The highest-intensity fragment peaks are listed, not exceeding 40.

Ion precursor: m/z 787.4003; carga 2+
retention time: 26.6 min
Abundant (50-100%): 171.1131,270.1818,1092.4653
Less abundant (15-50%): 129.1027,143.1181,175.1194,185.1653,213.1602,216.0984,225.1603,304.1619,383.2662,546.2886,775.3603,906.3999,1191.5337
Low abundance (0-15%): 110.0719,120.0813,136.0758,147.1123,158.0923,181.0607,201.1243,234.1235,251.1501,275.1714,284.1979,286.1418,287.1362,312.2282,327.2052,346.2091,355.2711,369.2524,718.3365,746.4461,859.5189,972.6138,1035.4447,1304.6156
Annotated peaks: 143.1181 a2, 158.0923 y1-NH3, 171.1131 b2, 175.1194 y1, 185.1653 int(VI-CO), 213.1602 int(VI), 270.1818 b3, 286.1418 int(VGE), 287.1362 y2-NH3, 304.1619 y2, 312.2282 int(VVI), 355.2711 a4, 369.2524 int(VIVG), 383.2662 b4, 546.2886 y4, 718.3365 y6, 775.3603 y7, 906.3999 y8, 1035.4447 y9, 1092.4653 y10, 1191.5337 y11, 1304.6156 y12
Putative peptide: AVVIVGEMGGDLEER
Confidence in the match: 99%
Chemical formula: C66H112N18O24S; Explained intensity: 78%; Backbone bonds with an ion: 11 of 14; From protein: ATP citrate lyase, alpha subunit (aclA, A0A0K2G940); Protein positions: 225-239; Species: Nitrospira moscoviensis; Observed mass: 1572.786 Da; Order taken from the database: A1-V2, G10-D11, L12-E13
Likely also present: SQAGSTALISLTVAGAK/2 at m/z 787.94, with 147.1123 y1, 216.0984 b2, 275.1714 y3, 346.2091 y4, 746.4461 y8, 972.6138 y10

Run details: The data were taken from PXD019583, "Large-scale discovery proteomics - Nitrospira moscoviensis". Source species: Nitrospira moscoviensis. Recorded for this sample: strain: M-1; genome: NZ_CP011801.1; material: cells; medium: NOB mineral salts medium with nitrite; setting: membrane bioreactor, steady state; extract: membrane protein fraction (DDM solubilised). Cleavage enzyme: trypsin. Which instrument? Q Exactive.